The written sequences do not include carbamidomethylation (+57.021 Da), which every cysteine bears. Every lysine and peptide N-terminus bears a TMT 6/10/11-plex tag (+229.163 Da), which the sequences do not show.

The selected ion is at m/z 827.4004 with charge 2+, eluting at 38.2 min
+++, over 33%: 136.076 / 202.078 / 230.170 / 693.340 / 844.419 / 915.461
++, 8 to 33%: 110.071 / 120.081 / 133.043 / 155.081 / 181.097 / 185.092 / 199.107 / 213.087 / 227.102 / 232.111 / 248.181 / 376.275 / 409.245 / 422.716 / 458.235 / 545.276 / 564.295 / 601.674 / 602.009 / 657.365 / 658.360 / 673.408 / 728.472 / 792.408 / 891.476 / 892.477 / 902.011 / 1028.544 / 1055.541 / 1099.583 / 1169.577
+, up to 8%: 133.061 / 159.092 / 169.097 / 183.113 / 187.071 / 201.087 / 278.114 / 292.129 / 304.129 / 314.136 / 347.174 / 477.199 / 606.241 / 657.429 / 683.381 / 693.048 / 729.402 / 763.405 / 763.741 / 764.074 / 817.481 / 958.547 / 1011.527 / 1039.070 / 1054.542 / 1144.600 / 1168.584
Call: AEDIADAIAYCVN
Match confidence: 99%
Elemental formula: C68[13C]4H113N16[15N]O25S
Calculated monoisotopic mass: 1652.7919 Da
Precursor error: -3.4 ppm
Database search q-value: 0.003
Measured neutral mass: 1652.786 Da
Fragment annotation:
m/z 133.061: y1
m/z 545.276: b3
m/z 658.360: b4
m/z 729.402: b5
m/z 844.419: b6
m/z 915.461: b7
m/z 1028.544: b8
m/z 1099.583: b9
m/z 133.043: immonium C(cam)
m/z 136.076: immonium Y
m/z 230.170: cleaved tag

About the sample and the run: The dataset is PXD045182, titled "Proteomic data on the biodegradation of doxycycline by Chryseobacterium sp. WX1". The biological material was derived from Chryseobacterium sp. P567. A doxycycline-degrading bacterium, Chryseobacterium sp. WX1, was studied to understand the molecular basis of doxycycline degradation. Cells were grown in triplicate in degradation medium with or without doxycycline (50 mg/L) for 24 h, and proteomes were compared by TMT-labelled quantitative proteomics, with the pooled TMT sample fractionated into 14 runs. Recorded for this sample: strain: WX1; material: cells; time: 24 h; medium: doxycycline degradation medium. For digestion, trypsin was used. The peptide ions were fragmented by HCD; the mass spectrometer was Orbitrap Exploris 480.